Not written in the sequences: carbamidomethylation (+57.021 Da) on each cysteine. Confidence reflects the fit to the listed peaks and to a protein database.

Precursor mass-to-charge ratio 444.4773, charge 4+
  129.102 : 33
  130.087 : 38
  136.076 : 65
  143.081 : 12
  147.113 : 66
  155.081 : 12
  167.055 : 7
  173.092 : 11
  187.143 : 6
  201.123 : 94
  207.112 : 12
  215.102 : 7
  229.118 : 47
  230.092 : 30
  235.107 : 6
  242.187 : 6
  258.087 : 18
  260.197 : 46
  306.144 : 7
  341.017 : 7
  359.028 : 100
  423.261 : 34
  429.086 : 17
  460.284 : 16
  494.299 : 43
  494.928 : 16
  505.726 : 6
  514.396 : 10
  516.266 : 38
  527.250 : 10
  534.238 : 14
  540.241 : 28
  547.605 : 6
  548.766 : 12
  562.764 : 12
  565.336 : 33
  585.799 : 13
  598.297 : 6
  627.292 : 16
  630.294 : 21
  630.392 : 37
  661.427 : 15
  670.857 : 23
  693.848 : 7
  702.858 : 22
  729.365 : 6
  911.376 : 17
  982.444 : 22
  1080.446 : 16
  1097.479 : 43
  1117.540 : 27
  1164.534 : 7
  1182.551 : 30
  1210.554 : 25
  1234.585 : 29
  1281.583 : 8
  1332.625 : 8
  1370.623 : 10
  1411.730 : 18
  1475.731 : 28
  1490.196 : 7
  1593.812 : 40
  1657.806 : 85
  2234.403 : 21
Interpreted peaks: -
Best match: no peptide assigned
Neutral mass: 1773.880 Da

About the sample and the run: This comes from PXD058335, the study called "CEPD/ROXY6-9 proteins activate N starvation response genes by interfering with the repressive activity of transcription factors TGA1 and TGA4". This one is from Arabidopsis thaliana. Recorded for this sample: strain: Col-0; material: root; treatment: biotin 150 µM, 1 h; extract: streptavidin pull-down of biotinylated proteins. Proteins were subjected to digestion with trypsin. Tandem mass spectra were obtained on Q Exactive HF. Fragment peaks have been charge-reduced to 1+ wherever their charge could be determined.